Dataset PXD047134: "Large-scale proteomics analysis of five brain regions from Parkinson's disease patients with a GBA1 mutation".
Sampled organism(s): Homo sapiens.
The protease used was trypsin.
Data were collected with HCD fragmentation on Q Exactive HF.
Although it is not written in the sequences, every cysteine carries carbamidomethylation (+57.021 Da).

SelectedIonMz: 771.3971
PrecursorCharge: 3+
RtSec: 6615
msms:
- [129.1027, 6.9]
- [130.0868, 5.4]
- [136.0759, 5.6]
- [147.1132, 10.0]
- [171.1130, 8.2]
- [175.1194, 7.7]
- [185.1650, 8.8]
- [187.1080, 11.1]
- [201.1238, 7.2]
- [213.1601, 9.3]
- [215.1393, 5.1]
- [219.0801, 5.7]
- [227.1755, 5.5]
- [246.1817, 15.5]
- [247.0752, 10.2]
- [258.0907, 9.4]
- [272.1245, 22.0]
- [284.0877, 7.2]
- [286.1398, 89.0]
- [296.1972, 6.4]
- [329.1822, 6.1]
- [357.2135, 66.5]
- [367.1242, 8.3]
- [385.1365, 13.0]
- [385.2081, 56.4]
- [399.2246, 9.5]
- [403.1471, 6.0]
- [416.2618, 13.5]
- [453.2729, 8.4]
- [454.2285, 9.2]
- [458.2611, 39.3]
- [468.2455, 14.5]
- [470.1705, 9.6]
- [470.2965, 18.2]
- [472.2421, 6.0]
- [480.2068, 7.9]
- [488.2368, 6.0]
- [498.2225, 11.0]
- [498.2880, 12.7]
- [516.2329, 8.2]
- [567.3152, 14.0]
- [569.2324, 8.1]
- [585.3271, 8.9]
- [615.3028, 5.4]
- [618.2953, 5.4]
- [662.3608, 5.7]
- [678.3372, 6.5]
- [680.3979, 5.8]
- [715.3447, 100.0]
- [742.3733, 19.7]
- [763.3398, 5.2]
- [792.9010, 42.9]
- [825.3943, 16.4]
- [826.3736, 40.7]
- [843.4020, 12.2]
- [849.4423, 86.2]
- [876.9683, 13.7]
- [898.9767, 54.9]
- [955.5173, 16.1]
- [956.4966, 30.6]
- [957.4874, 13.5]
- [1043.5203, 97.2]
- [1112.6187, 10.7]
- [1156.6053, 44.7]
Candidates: {"EGDTLVLTCAVTGNPRPN[+0.9840]QIR": "35%", "EGDTLVLTCAVTGN[+0.9840]PRPNQIR": "5%", "anything else": "60%"}
Measured neutral mass: 2311.169 Da
Interpreted peaks (first sequence): y1 at 175.1194, b3-H2O at 284.0877, int AVTG at 329.1822, b4-H2O at 385.1365, b4 at 403.1471, y3 at 416.2618, int PN[+0.9840]QI at 454.2285, a5 at 488.2368, b5-H2O at 498.2225, b5 at 516.2329, b6 at 615.3028, y12^2 at 662.3608, y13^2 at 742.3733, y14^2 at 792.9010, y15^2 at 849.4423, y16^2 at 898.9767, y17^2 at 955.5173